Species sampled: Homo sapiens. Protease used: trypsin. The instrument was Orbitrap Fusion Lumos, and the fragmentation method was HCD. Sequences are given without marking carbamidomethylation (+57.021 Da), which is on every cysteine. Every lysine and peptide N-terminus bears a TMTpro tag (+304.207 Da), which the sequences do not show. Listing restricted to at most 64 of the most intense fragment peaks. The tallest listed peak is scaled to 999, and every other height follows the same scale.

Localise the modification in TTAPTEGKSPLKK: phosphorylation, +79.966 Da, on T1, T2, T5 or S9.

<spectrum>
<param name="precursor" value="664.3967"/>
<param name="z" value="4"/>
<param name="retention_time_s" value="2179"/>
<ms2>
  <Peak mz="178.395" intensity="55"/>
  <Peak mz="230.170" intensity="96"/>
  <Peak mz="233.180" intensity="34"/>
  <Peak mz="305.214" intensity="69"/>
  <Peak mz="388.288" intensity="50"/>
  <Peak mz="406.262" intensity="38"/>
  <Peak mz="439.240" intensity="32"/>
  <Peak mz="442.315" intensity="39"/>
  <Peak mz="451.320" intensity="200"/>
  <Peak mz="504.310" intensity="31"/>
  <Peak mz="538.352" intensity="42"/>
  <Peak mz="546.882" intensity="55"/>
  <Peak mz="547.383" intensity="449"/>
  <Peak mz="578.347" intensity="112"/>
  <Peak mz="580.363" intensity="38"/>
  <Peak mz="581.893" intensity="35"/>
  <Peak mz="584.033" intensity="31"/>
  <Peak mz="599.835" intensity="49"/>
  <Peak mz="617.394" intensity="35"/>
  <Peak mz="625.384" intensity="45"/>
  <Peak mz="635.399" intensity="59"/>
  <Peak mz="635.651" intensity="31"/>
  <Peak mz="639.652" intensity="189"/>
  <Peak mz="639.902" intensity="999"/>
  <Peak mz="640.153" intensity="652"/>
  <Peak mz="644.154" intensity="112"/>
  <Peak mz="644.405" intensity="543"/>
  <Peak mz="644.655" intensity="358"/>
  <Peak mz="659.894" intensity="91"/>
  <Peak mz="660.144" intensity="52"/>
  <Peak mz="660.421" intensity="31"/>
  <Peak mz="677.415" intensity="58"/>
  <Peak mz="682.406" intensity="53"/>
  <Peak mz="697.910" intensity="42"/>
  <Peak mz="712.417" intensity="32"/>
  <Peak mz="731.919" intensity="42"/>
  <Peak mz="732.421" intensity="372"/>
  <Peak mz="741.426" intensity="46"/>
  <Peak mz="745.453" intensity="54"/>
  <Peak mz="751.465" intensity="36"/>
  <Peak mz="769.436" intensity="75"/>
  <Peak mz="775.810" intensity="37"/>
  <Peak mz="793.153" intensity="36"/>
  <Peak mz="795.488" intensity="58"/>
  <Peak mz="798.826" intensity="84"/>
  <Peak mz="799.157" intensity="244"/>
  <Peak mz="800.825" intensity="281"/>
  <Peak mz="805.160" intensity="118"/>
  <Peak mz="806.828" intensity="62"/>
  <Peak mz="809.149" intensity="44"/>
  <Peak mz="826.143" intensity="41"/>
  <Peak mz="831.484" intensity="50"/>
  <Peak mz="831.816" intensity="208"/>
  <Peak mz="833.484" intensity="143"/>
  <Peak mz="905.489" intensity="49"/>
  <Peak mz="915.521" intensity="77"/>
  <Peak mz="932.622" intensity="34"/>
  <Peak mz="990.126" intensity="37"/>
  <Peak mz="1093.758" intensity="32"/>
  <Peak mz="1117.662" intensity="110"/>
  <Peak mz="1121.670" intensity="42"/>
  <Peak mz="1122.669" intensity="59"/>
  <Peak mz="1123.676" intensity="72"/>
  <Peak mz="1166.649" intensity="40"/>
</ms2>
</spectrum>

The modified residue is S9: TTAPTEGKS(ph)PLKK. y7+++ at 584.033, b8++ at 697.910 and b6+ at 905.489 will fit S9 but will not fit T5. b3+ at 578.347, b8++ at 697.910 and b6+ at 905.489 can be explained by S9 but not by T2. b3+ at 578.347, b8++ at 697.910 and b6+ at 905.489 will fit S9 but will not fit T1.

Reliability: high
Fragment matches: 305.214 cleaved tag | 406.262 b1+ | 442.315 y2++ | 451.320 y1+ | 547.383 y4++ | 578.347 b3+ | 581.893 y5-H3PO4++ | 584.033 y7+++ | 639.902 parent-H3PO4++++ | 640.153 parent-H3PO4++++ M+1 | 659.894 parent-H2O++++ | 660.144 parent-NH3++++ | 697.910 b8++ | 732.421 b9-H3PO4++ | 905.489 b6+ | 990.126 y10-H3PO4++ | 1093.758 y4+